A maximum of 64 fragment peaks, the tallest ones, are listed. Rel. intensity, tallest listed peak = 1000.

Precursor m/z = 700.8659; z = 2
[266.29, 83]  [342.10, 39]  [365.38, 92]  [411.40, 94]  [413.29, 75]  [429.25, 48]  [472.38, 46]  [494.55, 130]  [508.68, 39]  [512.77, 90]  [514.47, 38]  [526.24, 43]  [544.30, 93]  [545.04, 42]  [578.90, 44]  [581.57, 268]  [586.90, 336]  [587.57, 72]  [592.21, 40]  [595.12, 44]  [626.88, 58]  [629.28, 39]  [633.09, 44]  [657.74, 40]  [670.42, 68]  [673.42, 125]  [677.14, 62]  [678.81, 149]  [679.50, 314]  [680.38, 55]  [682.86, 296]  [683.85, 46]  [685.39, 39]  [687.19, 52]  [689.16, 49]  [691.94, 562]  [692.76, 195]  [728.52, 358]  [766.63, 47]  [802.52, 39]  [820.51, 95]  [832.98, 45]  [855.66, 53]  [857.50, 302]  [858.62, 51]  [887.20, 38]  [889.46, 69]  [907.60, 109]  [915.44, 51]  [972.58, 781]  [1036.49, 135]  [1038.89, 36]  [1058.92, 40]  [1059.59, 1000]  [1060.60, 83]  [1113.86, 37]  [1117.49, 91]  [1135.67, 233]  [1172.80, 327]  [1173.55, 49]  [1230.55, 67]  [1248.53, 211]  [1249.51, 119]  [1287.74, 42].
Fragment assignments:
  266.29 y2
  342.10 b3
  365.38 y3
  411.40 b4-H2O
  429.25 b4
  494.55 y4
  526.24 b5-H2O
  544.30 b5
  581.57 y5
  586.90 y10++
  673.42 b6
  691.94 precursor-H2O++
  728.52 y6
  802.52 b7-H2O
  820.51 b7
  857.50 y7
  858.62 y7 isotope
  889.46 b8-H2O
  907.60 b8
  972.58 y8
  1036.49 b9
  1059.59 y9
  1060.60 y9 isotope
  1117.49 b10-H2O
  1135.67 b10
  1172.80 y10
  1230.55 b11-H2O
  1248.53 b11
  1249.51 b11 isotope
  1287.74 y11
Proposed sequence: LDISDEFSEVIK(+6.02) (confident, 99%)
Molecular formula: C56[13C]6H99N13O23
Calculated monoisotopic mass: 1399.7178 Da
Explained intensity: 71%
Bonds covered: 11 of 11
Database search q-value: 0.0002
Measured neutral mass: 1399.717 Da

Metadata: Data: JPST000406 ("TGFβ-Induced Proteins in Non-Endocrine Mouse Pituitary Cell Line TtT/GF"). The sample under study is from Mus musculus. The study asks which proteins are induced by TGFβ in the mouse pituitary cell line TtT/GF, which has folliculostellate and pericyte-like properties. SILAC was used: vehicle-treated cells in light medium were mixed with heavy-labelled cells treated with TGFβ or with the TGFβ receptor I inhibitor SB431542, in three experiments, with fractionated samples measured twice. Recorded for this sample: strain: TtT/GF; material: cultured cells; silac mix: vehicle (light) and SB431542 TGFβ receptor I inhibitor (heavy); fraction: fraction 2. Digestion was done with trypsin. Which instrument? LTQ Orbitrap. Fragment masses are of low resolution, good to about 0.5 m/z.